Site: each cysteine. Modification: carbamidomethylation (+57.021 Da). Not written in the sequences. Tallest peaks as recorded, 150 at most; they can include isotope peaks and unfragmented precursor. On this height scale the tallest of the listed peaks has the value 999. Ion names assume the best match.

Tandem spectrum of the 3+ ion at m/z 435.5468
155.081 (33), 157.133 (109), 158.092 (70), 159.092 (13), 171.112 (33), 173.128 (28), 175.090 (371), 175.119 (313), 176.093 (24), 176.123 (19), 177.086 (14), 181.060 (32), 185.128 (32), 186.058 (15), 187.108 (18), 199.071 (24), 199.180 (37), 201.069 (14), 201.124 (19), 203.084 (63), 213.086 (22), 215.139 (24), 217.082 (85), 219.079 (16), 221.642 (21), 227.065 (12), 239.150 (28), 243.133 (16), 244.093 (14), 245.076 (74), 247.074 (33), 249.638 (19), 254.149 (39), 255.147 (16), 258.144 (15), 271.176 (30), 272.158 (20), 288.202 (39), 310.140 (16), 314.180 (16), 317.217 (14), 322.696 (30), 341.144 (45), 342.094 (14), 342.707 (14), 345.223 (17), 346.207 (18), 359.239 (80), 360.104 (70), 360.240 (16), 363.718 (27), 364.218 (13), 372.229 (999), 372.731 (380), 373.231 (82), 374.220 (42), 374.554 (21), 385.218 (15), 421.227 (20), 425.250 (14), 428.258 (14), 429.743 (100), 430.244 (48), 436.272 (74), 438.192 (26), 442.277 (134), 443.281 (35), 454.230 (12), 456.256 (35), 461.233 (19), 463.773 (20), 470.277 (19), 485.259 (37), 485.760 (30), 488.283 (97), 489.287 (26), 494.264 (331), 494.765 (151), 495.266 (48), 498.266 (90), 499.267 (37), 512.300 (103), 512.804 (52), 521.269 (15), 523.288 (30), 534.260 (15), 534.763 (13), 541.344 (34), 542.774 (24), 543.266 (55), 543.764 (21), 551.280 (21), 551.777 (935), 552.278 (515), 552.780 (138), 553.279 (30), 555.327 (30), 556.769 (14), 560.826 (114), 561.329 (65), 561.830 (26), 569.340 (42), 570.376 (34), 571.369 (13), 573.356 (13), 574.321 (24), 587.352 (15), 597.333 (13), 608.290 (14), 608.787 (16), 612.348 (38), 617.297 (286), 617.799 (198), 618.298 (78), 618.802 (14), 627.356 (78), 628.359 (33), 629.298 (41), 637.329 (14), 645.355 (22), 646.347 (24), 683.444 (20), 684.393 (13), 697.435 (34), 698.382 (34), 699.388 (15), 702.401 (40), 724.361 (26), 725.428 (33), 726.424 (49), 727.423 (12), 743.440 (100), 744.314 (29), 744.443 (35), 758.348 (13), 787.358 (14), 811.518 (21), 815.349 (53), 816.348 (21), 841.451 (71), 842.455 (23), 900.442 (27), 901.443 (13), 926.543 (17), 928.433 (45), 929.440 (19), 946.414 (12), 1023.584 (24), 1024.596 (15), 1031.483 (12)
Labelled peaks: 157.133 = int AI-CO, 158.092 = y1-NH3, 175.090 = a2, 175.119 = y1, 176.093 = a2+i, 176.123 = y1+i, 185.128 = int AI, 203.084 = b2, 217.082 = int DE-CO, 219.079 = int MD-CO, 227.065 = int DE-H2O, 245.076 = int DE, 247.074 = int MD, 271.176 = y2-NH3, 288.202 = y2, 314.180 = y5-NH3^2, 322.696 = y5^2, 342.094 = int DED-H2O, 359.239 = y3, 360.104 = int DED, 360.240 = y3+i, 363.718 = y6-NH3^2, 364.218 = y6-NH3^2+i, 372.229 = y6^2, 372.731 = y6^2+i, 373.231 = y6^2+2i, 385.218 = int VRE, 421.227 = y7-NH3^2, 429.743 = y7^2, 430.244 = y7^2+i, 456.256 = int VREA, 485.259 = y8-H2O^2, 485.760 = y8-H2O^2+i, 488.283 = y4, 489.287 = y4+i, 494.264 = y8^2, 494.765 = y8^2+i, 495.266 = y8^2+2i, 542.774 = y9-H2O^2, 543.266 = y9-NH3^2, 543.764 = y9-NH3^2+i, 551.777 = y9^2, 552.278 = y9^2+i, 552.780 = y9^2+2i, 553.279 = y9^2+3i, 608.290 = y10-H2O^2, 608.787 = y10-NH3^2, 617.297 = y10^2, 617.799 = y10^2+i, 618.298 = y10^2+2i, 618.802 = y10^2+3i, 627.356 = y5-NH3, 628.359 = y5-NH3+i, 726.424 = y6-NH3, 727.423 = y6-NH3+i, 841.451 = y7-NH3, 842.455 = y7-NH3+i
Candidate peptides:
1. AMDEDVREAIR: 99%
Molecular formula: C52H89N17O20S
Calculated mass: 1303.6190 Da
Explained intensity: 71%
Backbone bonds with an ion: 10 of 10
Protein: Vitamin B12-dependent ribonucleotide reductase (SPO3194, Q5LNK9)
Position in protein: 408-418
Measured neutral mass: 1303.619 Da
Order not fixed by the main ion series: none

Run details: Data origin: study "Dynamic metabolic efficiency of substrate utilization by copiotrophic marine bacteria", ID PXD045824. Species in the dataset: Alteromonas macleodii and Ruegeria pomeroyi DSS-3. The sample: strain: DSS-3; material: cells; medium: acetate. The peptides result from digestion with trypsin. The measurements were made on Orbitrap Fusion.